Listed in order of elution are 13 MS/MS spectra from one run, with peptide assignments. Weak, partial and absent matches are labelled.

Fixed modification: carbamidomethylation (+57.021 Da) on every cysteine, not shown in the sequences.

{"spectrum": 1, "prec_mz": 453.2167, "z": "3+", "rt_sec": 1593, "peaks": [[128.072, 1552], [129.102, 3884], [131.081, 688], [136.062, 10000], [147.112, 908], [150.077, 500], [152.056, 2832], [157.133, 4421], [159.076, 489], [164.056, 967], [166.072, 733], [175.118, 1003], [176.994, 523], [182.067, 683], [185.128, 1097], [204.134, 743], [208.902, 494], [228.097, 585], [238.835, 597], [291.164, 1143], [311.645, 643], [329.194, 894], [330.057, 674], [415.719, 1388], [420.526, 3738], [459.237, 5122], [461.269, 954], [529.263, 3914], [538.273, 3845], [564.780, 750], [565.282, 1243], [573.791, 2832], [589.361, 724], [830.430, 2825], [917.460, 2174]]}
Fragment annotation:
- y10-H3PO4²⁺, 459.237
- a2, 157.133
- y1-H2O, 129.102
- y12-H3PO4²⁺, 538.273
- y13-H3PO4²⁺, 573.791
- y9-H3PO4, 830.430
- y10-H3PO4, 917.460
- y9-H3PO4²⁺, 415.719
- y3, 291.164
- b2, 185.128
- y5, 461.269
- y1, 147.112
- y2, 204.134
- y6, 589.361
- int GT-CO, 131.081
- int GT, 159.076
Best candidate: LAGTSGS[Phospho]DKGLSGK
Certainty: 0.98
Error: -0.3 ppm; Share of listed intensity explained: 51%

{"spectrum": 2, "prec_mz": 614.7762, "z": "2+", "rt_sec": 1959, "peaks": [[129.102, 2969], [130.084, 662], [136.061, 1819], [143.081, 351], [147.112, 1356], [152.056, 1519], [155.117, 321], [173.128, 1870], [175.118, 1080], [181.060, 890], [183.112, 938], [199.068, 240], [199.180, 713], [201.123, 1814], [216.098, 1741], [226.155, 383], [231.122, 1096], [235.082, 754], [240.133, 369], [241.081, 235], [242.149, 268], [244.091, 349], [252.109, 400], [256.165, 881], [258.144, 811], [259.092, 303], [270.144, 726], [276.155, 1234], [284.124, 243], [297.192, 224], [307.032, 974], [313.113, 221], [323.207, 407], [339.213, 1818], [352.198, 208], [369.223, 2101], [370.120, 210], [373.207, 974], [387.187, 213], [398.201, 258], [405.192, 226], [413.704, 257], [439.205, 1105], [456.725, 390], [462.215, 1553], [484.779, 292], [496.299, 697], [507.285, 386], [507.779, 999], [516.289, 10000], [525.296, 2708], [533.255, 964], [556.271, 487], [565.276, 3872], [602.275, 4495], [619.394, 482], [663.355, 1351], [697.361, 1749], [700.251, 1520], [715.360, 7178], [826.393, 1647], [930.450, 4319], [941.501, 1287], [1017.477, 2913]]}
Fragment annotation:
- y7-H3PO4, 715.360
- y6-H3PO4, 602.275
- y9-H3PO4, 930.450
- y1-H2O, 129.102
- y10-H3PO4, 1017.477
- a2, 173.128
- b2, 201.123
- y4, 462.215
- y6, 700.251
- y1, 147.112
- y2, 276.155
- y5, 533.255
- b2-H2O, 183.112
- y2-H2O, 258.144
- b3-H2O, 270.144
- y1-NH3, 130.084
- b4-H2O, 398.201
- y3, 405.192
- y3-H2O, 387.187
Best candidate: LSSQIS[Phospho]AGEEK
Certainty: 0.99
Error: -0.5 ppm; Share of listed intensity explained: 42%

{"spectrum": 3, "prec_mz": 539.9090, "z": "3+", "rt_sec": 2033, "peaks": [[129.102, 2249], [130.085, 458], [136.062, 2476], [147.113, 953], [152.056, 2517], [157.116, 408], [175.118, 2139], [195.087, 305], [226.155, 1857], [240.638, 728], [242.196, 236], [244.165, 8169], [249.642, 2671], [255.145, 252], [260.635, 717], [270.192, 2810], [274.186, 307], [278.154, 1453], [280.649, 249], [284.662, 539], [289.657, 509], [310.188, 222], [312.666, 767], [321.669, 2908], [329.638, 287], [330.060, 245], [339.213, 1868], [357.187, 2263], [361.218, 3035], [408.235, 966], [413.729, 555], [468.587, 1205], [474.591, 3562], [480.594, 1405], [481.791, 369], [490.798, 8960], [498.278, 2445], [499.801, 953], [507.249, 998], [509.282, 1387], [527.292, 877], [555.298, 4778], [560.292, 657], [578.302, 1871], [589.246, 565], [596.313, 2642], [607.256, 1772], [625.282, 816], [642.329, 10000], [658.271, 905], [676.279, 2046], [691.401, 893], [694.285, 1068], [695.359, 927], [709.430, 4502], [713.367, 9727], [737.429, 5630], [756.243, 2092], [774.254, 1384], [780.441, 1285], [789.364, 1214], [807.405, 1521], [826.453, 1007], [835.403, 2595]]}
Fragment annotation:
- y6, 642.329
- y7, 713.367
- y5, 555.298
- y3, 361.218
- y6²⁺, 321.669
- b2, 270.192
- y4²⁺, 249.642
- y4, 498.278
- y7²⁺, 357.187
- y1, 175.118
- b3-H3PO4, 339.213
- b5-H2O, 607.256
- y5²⁺, 278.154
- b6-H2O, 774.254
- b6-H3PO4, 694.285
- y8, 826.453
- parent-H3PO4³⁺, 507.249
- y7-H2O, 695.359
- b5-H3PO4, 527.292
- y6-H2O²⁺, 312.666
- y4-H2O²⁺, 240.638
- y8²⁺, 413.729
- y2, 274.186
- int GH, 195.087
- a2, 242.196
Best candidate: RLS[Phospho]STS[Phospho]LASGHSVR
Certainty: 0.50
Alternative assignments: RLS[Phospho]S[Phospho]TSLASGHSVR [0.25]; RLSS[Phospho]TS[Phospho]LASGHSVR [0.10]; RLS[Phospho]ST[Phospho]SLASGHSVR [0.10]

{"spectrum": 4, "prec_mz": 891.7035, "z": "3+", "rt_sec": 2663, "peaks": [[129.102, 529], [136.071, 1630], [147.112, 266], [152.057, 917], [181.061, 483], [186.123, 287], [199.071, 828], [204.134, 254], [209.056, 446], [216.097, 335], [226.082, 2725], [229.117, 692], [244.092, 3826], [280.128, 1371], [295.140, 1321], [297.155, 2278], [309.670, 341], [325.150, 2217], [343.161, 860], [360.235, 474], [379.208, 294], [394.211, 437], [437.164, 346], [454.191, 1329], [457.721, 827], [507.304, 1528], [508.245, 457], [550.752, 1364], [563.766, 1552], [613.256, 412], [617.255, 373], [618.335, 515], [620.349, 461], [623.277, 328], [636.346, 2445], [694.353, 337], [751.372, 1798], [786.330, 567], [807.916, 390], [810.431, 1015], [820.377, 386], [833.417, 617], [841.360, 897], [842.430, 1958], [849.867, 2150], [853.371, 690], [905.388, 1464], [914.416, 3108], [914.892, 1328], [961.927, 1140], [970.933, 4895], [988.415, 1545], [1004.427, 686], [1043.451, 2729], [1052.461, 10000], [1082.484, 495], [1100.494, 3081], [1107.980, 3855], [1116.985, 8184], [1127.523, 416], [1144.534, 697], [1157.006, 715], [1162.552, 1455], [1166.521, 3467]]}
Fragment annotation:
- y17-H3PO4²⁺, 1052.461
- y18-H3PO4²⁺, 1116.985
- y16-H3PO4²⁺, 970.933
- b2, 244.092
- y19-H3PO4²⁺, 1166.521
- y9, 1100.494
- b2-H2O, 226.082
- y5, 636.346
- b3-H2O, 325.150
- y14-H3PO4²⁺, 849.867
- y6, 751.372
- y4, 507.304
- y9²⁺, 550.752
- b4-H2O, 454.191
- b3, 343.161
- y7²⁺, 457.721
- b9-H2O, 1144.534
- int VE, 229.117
- y1-H2O, 129.102
- y5-H2O, 618.335
- y9-H2O, 1082.484
- y3, 360.235
- b8-H2O²⁺, 508.245
- b5-H2O, 617.255
- y5-H2O²⁺, 309.670
- a2, 216.097
- y1, 147.112
Best candidate: ENVEYIEREES[Phospho]DGEYDEFGRK
Certainty: 0.99
Error: -1.1 ppm; Share of listed intensity explained: 59%

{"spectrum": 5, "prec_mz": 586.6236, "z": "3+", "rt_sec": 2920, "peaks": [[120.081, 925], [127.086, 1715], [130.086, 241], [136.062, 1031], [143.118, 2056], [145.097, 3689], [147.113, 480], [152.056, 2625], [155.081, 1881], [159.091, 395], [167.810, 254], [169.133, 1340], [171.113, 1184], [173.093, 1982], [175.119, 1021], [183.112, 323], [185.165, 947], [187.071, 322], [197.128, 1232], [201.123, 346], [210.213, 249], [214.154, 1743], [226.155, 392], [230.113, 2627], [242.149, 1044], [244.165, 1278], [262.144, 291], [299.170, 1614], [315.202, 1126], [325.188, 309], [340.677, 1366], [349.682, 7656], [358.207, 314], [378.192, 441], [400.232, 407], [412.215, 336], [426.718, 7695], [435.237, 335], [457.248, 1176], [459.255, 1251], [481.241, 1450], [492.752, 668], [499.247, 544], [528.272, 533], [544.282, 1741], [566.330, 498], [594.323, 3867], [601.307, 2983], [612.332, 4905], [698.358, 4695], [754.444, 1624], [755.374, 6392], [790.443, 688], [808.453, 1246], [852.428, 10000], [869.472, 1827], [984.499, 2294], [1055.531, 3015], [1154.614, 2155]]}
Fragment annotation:
- y9, 852.428
- y9²⁺, 426.718
- y7²⁺, 349.682
- y8, 755.374
- b6-H3PO4, 612.332
- y7, 698.358
- y6, 601.307
- int QT, 230.113
- int PG, 155.081
- y5, 544.282
- int PG-CO, 127.086
- y7-H2O²⁺, 340.677
- int PV-CO, 169.133
- b8-H3PO4, 808.453
- int PV, 197.128
- y4, 457.248
- y1, 175.119
- b5-H3PO4, 499.247
- y8²⁺, 378.192
- y3, 400.232
- b2, 201.123
- b4-H2O, 412.215
- b2-H2O, 183.112
Best candidate: ISQTS[Phospho]LPVPGPGSGPQR
Certainty: 0.75
Alternative assignments: ISQT[Phospho]SLPVPGPGSGPQR [0.15]

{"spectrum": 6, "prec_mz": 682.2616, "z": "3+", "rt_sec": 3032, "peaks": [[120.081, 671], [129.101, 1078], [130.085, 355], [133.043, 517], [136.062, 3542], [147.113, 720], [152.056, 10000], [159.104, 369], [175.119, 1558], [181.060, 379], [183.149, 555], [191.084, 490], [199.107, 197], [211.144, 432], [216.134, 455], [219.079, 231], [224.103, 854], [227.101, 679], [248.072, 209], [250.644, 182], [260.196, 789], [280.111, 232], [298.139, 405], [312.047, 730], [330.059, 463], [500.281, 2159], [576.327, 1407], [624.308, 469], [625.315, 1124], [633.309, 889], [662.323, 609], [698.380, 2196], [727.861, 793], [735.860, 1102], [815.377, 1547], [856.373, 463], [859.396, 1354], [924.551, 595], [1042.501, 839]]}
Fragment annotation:
- y6, 698.380
- y4, 500.281
- y1, 175.119
- immonium F, 120.081
- immonium C(cam), 133.043
- a2, 191.084
- b2, 219.079
- y4²⁺, 250.644
Best candidate: MSCFS[Phospho]RPSM[Oxidation]S[Phospho]PTPLDR
Certainty: 0.35
Alternative assignments: MSCFSRPS[Phospho]M[Oxidation]S[Phospho]PTPLDR [0.35]; MS[Phospho]CFSRPSM[Oxidation]S[Phospho]PTPLDR [0.10]; none of these [0.20]

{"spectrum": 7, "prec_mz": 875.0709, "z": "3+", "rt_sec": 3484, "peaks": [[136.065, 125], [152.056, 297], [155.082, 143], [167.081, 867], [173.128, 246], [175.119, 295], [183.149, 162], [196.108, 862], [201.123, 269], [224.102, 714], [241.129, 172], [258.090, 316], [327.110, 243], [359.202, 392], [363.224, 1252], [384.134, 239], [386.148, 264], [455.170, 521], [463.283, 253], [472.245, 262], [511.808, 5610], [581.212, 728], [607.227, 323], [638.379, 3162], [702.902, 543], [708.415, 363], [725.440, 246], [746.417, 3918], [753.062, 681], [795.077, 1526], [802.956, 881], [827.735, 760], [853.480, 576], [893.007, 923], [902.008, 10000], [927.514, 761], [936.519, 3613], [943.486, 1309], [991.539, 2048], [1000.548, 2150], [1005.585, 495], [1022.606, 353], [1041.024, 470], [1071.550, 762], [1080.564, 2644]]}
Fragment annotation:
- y17²⁺, 902.008
- y9²⁺, 511.808
- y14²⁺, 746.417
- y18-H3PO4²⁺, 936.519
- y12²⁺, 638.379
- y20-H3PO4²⁺, 1080.564
- y19-H3PO4²⁺, 1000.548
- y6²⁺, 363.224
- y17-H2O²⁺, 893.007
- y15²⁺, 802.956
- y16²⁺, 853.480
- y13²⁺, 702.902
- y9-NH3, 1005.585
- y19-NH3²⁺, 1041.024
- y3, 359.202
- y6-NH3, 708.415
- y9, 1022.606
- int PC, 258.090
- y1, 175.119
- int IS, 201.123
- int PCQ, 386.148
- y8²⁺, 463.283
- y6, 725.440
- int IS-CO, 173.128
- int GP, 155.082
Best candidate: TS[Phospho]PCQS[Phospho]PTISEGPVPSLPIRPSR
Certainty: 0.75
Alternative assignments: T[Phospho]SPCQS[Phospho]PTISEGPVPSLPIRPSR [0.20]

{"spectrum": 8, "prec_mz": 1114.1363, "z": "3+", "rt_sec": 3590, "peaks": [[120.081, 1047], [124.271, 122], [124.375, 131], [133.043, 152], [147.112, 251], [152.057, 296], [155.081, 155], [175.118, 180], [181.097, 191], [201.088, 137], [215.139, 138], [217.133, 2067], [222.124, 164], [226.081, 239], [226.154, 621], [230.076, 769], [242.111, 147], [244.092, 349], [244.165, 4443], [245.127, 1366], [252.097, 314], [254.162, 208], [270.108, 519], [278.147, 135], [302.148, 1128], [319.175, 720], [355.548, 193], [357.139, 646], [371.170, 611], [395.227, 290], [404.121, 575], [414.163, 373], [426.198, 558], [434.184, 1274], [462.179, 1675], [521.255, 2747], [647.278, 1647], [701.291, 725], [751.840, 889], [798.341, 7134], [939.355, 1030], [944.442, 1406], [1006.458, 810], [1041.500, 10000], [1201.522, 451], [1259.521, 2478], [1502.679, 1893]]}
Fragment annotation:
- y9, 1041.500
- y2, 244.165
- y9²⁺, 521.255
- int FP-CO, 217.133
- y13, 1502.679
- int PFGC, 462.179
- y5, 647.278
- y8, 944.442
- int FP, 245.127
- int PFG, 302.148
- immonium F, 120.081
- b9, 939.355
- y13²⁺, 751.840
- int PTVCQD, 701.291
- b4-H2O, 357.139
- y2-H2O, 226.154
- int CQD, 404.121
- b3-H2O, 270.108
- y10, 1201.522
- b5-H2O, 414.163
- int EN, 244.092
- int PPTV, 395.227
- y1, 147.112
- int EN-H2O, 226.081
- int PR, 254.162
- immonium C(cam), 133.043
- b2, 201.088
Best candidate: [Acetyl]-ASSSGSS[Phospho]PRPAPDENEFPFGCPPTVCQDPK
Certainty: 0.50
Alternative assignments: [Acetyl]-ASS[Phospho]SGSSPRPAPDENEFPFGCPPTVCQDPK [0.20]; [Acetyl]-ASSS[Phospho]GSSPRPAPDENEFPFGCPPTVCQDPK [0.10]; [Acetyl]-ASSSGS[Phospho]SPRPAPDENEFPFGCPPTVCQDPK [0.10]; none of these [0.10]

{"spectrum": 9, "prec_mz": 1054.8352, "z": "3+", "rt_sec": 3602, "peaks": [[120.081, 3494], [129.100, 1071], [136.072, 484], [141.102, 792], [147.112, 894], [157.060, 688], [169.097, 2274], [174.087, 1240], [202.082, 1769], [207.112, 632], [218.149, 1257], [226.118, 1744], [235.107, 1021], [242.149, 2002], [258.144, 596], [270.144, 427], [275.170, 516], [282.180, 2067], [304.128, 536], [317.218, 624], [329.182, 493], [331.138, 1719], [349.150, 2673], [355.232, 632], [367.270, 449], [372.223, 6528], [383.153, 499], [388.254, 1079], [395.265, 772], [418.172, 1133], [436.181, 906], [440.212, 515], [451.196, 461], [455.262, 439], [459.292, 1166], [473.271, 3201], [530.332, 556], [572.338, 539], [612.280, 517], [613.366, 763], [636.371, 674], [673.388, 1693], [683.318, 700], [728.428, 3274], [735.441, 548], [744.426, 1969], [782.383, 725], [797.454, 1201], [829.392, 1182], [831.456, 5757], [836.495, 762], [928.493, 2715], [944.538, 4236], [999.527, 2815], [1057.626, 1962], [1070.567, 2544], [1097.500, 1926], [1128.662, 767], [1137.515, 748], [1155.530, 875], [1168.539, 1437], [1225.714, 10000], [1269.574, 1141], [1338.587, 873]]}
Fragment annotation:
- y12, 1225.714
- y3, 372.223
- y8, 831.456
- y9, 944.538
- immonium F, 120.081
- y4, 473.271
- b3, 349.150
- int PA, 169.097
- int PAL, 282.180
- y7, 744.426
- y10, 1057.626
- b2, 202.082
- int PQ, 226.118
- b3-H2O, 331.138
- y6, 673.388
- a2, 174.087
- b11, 1269.574
- b4-H2O, 418.172
- int SF, 235.107
- b4, 436.181
- y1, 147.112
- b10, 1155.530
- b12-H3PO4, 1338.587
- int PA-CO, 141.102
- int PALL, 395.265
- y11, 1128.662
- y12²⁺, 613.366
- b10-H2O, 1137.515
- int SF-CO, 207.112
- y2-NH3, 258.144
- y5, 572.338
- y2, 275.170
- y4-H2O, 455.262
- int TPA, 270.144
Best candidate: NSFSFSDEKLNS[Phospho]PTDSTPALLSATVTPQK
Certainty: 0.70
Alternative assignments: NSFSFSDEKLNSPTDST[Phospho]PALLSATVTPQK [0.10]; NSFSFSDEKLNSPTDS[Phospho]TPALLSATVTPQK [0.10]; NSFSFSDEKLNSPT[Phospho]DSTPALLSATVTPQK [0.05]

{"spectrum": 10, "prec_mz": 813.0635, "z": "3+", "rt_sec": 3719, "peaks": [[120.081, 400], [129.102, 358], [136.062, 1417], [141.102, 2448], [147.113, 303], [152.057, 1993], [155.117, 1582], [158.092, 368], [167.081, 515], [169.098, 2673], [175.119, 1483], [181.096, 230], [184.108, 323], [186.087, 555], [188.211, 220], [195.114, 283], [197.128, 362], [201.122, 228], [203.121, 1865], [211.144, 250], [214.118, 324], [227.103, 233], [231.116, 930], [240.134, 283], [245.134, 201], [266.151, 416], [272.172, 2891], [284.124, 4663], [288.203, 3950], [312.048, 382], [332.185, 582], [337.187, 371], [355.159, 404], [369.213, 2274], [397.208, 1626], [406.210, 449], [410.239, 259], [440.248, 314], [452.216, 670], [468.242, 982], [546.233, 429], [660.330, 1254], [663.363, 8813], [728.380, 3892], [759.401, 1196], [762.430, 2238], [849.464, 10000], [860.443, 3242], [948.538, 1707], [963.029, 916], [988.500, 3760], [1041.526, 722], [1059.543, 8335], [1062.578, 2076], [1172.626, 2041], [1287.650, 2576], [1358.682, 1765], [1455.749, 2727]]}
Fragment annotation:
- y7, 849.464
- y5, 663.363
- y6, 762.430
- y9, 1062.578
- a2, 203.121
- y8, 948.538
- y1, 175.119
- b2, 231.116
- y17²⁺, 963.029
- y5²⁺, 332.185
- b9²⁺, 546.233
- immonium F, 120.081
- y1-NH3, 158.092
- int PVVN, 410.239
Best candidate: VMDS[Phospho]PERPVVNANVSVPLMFR
Certainty: 0.90
Error: -0.3 ppm; Share of listed intensity explained: 33%

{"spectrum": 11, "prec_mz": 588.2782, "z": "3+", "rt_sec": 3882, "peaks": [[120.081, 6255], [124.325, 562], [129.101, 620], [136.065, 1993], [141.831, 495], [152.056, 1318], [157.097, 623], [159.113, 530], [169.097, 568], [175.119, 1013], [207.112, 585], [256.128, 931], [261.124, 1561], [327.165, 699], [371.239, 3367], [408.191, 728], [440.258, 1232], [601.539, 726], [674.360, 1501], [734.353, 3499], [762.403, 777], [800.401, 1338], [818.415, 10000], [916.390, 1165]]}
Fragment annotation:
- y8-H3PO4, 818.415
- immonium F, 120.081
- b7, 734.353
- y3, 371.239
- int PY, 261.124
- y6-H3PO4, 674.360
- y4-H3PO4, 440.258
- y8, 916.390
- y1, 175.119
- b3, 256.128
- int PYF, 408.191
- b4, 327.165
- a2, 157.097
- int PA, 169.097
Best candidate: SPAAPYFLGSSFS[Phospho]PVR
Certainty: 0.95
Error: +0.0 ppm; Share of listed intensity explained: 79%

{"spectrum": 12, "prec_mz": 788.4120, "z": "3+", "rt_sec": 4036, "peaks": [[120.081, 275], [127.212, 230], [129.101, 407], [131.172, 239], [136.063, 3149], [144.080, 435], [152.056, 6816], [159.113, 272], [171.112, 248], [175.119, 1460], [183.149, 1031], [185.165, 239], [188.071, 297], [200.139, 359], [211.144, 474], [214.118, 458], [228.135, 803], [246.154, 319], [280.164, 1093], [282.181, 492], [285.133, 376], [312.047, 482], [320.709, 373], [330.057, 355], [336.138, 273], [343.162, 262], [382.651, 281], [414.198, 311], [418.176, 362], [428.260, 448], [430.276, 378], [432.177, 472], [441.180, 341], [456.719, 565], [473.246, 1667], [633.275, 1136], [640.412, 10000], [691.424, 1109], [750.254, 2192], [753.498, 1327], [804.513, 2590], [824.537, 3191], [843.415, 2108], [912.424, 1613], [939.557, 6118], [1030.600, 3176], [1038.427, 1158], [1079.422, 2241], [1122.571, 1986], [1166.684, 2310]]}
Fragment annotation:
- b10, 1030.600
- b8, 804.513
- y7, 843.415
- y10-H3PO4, 1122.571
- y4, 473.246
- y1, 175.119
- y5, 633.275
- b7, 691.424
- y8-H3PO4²⁺, 456.719
Best candidate: RPAGPLVLPELPLS[Phospho]PLCPSNR
Certainty: 0.90
Error: -3.8 ppm; Share of listed intensity explained: 23%

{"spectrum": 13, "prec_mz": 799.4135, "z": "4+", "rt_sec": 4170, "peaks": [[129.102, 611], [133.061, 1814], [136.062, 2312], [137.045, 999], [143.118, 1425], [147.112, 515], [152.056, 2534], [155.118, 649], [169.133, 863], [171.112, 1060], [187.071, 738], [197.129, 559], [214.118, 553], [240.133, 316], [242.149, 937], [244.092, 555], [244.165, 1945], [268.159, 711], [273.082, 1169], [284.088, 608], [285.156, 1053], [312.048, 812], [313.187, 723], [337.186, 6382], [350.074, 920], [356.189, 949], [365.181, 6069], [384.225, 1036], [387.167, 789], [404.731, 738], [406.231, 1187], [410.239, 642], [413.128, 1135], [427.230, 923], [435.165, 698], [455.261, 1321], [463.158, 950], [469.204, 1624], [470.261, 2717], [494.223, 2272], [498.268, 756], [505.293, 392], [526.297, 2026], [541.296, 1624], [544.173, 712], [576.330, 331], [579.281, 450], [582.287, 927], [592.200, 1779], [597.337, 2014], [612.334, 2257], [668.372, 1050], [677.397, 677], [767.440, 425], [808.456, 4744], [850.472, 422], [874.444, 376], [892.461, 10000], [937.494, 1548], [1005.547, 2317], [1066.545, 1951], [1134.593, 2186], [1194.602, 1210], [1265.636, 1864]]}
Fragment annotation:
- y8, 808.456
- y4, 470.261
- y6, 612.334
- b7, 526.297
- b8, 597.337
- y10, 1066.545
- y2, 244.165
- y12, 1265.636
- y5, 541.296
- y9, 937.494
- a2, 143.118
- b6, 455.261
- y11, 1194.602
- b2, 171.112
- int AAAA, 285.156
- b9, 668.372
- b5, 384.225
- b3, 242.149
- y8²⁺, 404.731
- b4, 313.187
- y1-H2O, 129.102
- int AAA, 214.118
- y1, 147.112
- b10, 767.440
- b11-H3PO4, 850.472
- int PAA, 240.133
Best candidate: AVAAAAAAAVT[Phospho]PAAIAAATTTLAQEEPVAAPEPK
Certainty: 0.80
Alternative assignments: AVAAAAAAAVTPAAIAAAT[Phospho]TTLAQEEPVAAPEPK [0.05]; AVAAAAAAAVTPAAIAAATT[Phospho]TLAQEEPVAAPEPK [0.05]

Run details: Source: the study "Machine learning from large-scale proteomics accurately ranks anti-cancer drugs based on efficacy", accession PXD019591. Material from Homo sapiens was analysed. Experimental condition: material: cancer cell line. Cleaved with trypsin. Instrument | Q Exactive Plus.